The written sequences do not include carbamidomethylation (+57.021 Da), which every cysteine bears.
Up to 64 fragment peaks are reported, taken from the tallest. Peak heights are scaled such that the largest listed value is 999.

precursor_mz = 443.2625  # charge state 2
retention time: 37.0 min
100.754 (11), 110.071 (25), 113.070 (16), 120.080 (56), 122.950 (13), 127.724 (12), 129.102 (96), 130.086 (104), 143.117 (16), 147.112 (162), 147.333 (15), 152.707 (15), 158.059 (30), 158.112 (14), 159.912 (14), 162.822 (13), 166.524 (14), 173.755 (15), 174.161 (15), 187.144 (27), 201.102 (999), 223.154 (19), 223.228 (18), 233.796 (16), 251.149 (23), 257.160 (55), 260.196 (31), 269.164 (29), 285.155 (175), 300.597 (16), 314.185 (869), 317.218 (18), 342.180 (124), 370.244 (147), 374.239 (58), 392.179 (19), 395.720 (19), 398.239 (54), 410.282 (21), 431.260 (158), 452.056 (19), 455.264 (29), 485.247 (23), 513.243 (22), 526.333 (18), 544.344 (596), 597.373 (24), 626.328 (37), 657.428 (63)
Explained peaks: 147.112 (y(1) +K), 260.196 (y(2) +I), 317.218 (y(3) +G), 374.239 (y(4) +G), 431.260 (y(5) +G), 544.344 (y(6) +L), 657.428 (y(7) +I), 342.180 (b(2) +(ac)-WI), 455.264 (b(3) +L), 626.328 (b(6) +GGG), 129.102 (y(1)-H2O), 130.086 (y(1)-NH3), 201.102 (a(1)), 314.185 (a(2)), 285.155 (int. LGGG)
Peptide call: (ac)-WILGGGIK
Posterior probability: 90%
Also possible: n/a
Calculated monoisotopic mass: 884.5120 Da; Intensity explained: 80%; Cleavages seen: 7 of 7; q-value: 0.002; Source protein: Cytochrome c, class I (Fjoh_2538, A5FGW1); Residues the ladder does not order: none

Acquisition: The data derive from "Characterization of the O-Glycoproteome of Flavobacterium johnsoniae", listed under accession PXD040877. Source species: Flavobacterium johnsoniae UW101. Conditions of this sample: strain: UW101; extract: SDS-PAGE gel bands, trypsin digest. Digestion was done with trypsin. Spectra from Orbitrap Fusion Lumos.